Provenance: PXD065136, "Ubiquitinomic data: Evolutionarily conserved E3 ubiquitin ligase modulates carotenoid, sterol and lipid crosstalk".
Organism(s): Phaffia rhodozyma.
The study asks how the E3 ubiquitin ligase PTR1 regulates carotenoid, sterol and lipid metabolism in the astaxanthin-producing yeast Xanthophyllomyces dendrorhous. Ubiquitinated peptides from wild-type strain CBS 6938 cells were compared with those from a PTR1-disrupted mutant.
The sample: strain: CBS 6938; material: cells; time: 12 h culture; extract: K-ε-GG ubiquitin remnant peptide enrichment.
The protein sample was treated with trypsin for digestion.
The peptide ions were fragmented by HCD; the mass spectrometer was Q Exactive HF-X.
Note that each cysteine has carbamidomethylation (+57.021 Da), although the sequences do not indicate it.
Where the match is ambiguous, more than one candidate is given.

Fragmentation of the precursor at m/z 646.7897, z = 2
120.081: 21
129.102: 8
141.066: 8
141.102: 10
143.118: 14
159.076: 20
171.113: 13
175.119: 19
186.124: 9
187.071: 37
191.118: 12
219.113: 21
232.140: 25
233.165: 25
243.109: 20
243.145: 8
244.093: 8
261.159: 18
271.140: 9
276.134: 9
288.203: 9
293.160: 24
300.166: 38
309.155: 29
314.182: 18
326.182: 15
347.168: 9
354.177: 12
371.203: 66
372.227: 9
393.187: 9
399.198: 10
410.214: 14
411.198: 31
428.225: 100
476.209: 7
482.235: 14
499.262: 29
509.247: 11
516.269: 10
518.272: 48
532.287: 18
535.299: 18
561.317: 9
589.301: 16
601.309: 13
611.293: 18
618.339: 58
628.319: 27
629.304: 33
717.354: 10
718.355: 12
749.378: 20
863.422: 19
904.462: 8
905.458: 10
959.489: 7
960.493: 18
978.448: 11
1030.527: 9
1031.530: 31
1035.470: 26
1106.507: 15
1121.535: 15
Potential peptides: {"GEAGDNMGCLLR": 0.99}
Modified residues: only the fixed ones | Chemical formula: C50H85N17O19S2 | Calculated monoisotopic mass: 1291.5649 Da | Intensity explained: 21% | Bond coverage: 9 of 11 | Protein: Elongation factor Tu (A0A0F7SMP1) | Location: 341-352 | Species: Phaffia rhodozyma | Stretches of unproven order: G1-E2, C9-L10
Annotation:
mz,ion
618.339,y5
187.071,b2
1035.470,y9
159.076,a2
749.378,y6
175.119,y1
863.422,y7
1106.507,y10
601.309,y5-NH3
978.448,y8
288.203,y2
561.317,y4
244.093,AGD internal